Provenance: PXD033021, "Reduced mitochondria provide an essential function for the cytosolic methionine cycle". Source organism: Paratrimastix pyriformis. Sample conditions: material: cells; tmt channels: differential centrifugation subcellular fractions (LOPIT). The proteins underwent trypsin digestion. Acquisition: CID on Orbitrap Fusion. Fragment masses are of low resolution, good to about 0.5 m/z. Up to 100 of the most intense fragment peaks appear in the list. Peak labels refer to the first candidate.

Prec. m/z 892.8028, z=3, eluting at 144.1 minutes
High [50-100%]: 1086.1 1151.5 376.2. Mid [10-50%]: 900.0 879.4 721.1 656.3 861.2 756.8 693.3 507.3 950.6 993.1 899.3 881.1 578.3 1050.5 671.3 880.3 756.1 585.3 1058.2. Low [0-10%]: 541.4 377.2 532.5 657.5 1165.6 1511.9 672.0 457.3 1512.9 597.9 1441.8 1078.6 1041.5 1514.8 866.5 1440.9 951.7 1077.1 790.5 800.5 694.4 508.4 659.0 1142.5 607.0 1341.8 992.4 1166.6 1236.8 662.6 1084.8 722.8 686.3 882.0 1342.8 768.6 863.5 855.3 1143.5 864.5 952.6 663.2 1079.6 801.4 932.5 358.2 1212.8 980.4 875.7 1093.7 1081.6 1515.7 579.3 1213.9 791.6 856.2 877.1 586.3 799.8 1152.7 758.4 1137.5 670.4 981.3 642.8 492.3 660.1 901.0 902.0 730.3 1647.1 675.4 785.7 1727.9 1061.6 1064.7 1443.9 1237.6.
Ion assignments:
y1: 376.2
y2: 507.3
y3: 578.3
y4: 693.3
y5: 879.4
y6: 950.6
y7: 1078.6
y8: 1165.6
b2: 358.2
b3: 457.3
b4: 585.3
b5: 656.3
b7: 866.5
b9: 1081.6
b9++: 541.4
b10: 1212.8
b11: 1341.8
b11++: 671.3
b12: 1440.9
b12++: 721.1
b13: 1511.9
b13++: 756.8
b16++: 899.3
b18++: 1050.5
b20++: 1151.5
y4-H2O: 675.4
y6-H2O: 932.5
y1 13C: 377.2
y2 13C: 508.4
y3 13C: 579.3
b4 13C: 586.3
b5 13C: 657.5
y4 13C: 694.4
y5 13C: 880.3
y6 13C: 951.7
y7 13C: 1079.6
y8 13C: 1166.6
b10 13C: 1213.9
b11 13C: 1342.8
b12 13C: 1441.8
b13 13C: 1512.9
Assignment: (tmt)-GAVQAPLNTMEVASQAWDAMK(tmt), 99%
Modifications: a TMT 6/10/11-plex tag on the N-terminus and a TMT 6/10/11-plex tag on K21; Theoretical neutral mass: 2675.3817 Da; Mass error: +1.8 ppm; Matched intensity: 57%; Source protein: Formimidoyltransferase-cyclodeaminase (PAPYR_10839, A0ABQ8U6W1); Protein positions: 438-458; Observed mass: 2675.387 Da